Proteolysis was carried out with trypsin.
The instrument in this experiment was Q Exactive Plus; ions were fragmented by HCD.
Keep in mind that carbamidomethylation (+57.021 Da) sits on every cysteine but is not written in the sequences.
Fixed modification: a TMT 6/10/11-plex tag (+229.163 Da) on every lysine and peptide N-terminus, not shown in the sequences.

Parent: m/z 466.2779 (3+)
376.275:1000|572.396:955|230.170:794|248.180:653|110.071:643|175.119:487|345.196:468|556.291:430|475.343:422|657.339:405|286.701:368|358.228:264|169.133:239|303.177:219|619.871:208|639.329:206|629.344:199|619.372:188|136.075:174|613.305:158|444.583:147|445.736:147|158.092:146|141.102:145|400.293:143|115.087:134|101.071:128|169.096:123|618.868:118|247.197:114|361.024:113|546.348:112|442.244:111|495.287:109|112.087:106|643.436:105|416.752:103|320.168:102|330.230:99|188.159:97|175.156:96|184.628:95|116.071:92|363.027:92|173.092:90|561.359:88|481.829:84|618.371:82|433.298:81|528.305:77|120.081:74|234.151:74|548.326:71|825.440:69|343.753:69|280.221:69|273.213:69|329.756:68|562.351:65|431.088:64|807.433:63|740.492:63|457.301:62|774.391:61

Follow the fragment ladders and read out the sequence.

In neutral form, the 3+ precursor at m/z 466.2779 has a mass of 1395.812 Da.

y fragments, read from the C-terminus, starting with one water and one proton (19.018):
y1 376.275: +357.257 = K(+229.16)
y2 475.343: +99.068 = V
y3 572.396: +97.053 = P
y4 643.436: +71.040 = A
y5 740.492: +97.056 = P
From: last y ion; to: whole peptide (MH+); difference: 656.33 = unidentified residues

b ladder (N-terminus first), start = proton (1.007):
b1 345.196: +344.189 = D with the terminal +229.16
b2 442.244: +97.048 = P
b3 556.291: +114.047 = N
b4 657.339: +101.048 = T

The assignment is DPNTPAPVK, and calculation gives its mass as 1395.813 Da.

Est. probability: 0.99
Peak assignments: [(376.275, "y(1)"), (475.343, "y(2)"), (572.396, "y(3)"), (286.701, "y(3)++"), (643.436, "y(4)"), (740.492, "y(5)"), (345.196, "b(1)"), (442.244, "b(2)"), (556.291, "b(3)"), (657.339, "b(4)"), (639.329, "b(4)-H2O"), (629.344, "a(4)"), (230.170, "cleaved tag")]